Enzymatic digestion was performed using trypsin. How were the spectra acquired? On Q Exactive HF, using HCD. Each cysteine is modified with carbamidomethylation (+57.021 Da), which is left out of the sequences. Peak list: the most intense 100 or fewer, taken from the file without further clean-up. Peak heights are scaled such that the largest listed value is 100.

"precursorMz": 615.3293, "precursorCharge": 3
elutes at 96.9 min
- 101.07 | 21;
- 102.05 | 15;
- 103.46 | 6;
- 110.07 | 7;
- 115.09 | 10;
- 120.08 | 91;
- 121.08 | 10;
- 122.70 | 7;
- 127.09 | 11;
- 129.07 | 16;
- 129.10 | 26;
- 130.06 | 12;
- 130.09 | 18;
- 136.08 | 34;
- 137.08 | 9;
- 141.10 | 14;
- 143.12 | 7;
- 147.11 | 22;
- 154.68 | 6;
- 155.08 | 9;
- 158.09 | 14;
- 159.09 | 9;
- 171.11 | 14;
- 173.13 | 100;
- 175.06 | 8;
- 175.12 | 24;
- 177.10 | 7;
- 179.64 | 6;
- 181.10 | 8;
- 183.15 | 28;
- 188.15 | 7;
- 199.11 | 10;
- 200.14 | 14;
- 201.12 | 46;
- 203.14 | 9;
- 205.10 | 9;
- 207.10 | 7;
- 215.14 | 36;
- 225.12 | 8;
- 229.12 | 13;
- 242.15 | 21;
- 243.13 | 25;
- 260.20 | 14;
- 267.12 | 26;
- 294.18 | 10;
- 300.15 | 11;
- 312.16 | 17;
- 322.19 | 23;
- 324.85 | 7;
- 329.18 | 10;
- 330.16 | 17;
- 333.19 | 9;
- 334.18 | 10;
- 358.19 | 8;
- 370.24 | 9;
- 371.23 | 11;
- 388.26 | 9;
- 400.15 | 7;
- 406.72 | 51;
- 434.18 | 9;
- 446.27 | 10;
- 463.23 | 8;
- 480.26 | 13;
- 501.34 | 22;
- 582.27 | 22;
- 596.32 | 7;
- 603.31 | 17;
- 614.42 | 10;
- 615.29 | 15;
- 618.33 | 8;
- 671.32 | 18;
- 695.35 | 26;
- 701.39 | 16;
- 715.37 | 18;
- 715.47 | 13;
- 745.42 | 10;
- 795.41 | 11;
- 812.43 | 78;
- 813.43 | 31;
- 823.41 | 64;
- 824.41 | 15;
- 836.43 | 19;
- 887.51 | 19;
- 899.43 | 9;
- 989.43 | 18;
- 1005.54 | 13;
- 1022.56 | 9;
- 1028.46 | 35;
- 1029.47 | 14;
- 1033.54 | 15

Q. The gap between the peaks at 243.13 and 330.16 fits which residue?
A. Here the gap is 87.03, a match for serine (S) with its residue mass of 87.03.

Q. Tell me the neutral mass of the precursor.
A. Mass (neutral) 1842.966 Da, computed as (m/z − 1.00728) × 3.

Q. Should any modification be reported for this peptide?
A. Nope.

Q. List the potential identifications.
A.
  LESIQSNANGDTLLQLK (prob. 99%)

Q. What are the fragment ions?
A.
ion	m/z
imm Q	101.07
imm E	102.05
y1-H2O+	129.10
y1-NH3+	130.09
y1+	147.11
a2+	215.14
b2-H2O+	225.12
b2+	243.13
y2+	260.20
b3-H2O+	312.16
b3+	330.16
y3-H2O+	370.24
y3-NH3+	371.23
y3+	388.26
y4+	501.34
y6+	715.47
y8+	887.51
Probable second peptide in the scan: DRFYLQPLPPTEAAAR, charge 3, m/z 615.66; its peaks: y1+ 175.12, b4+ 582.27, b5+ 695.35, y7+ 715.37, y8+ 812.43, b6+ 823.41, y10+ 1022.56, b8+ 1033.54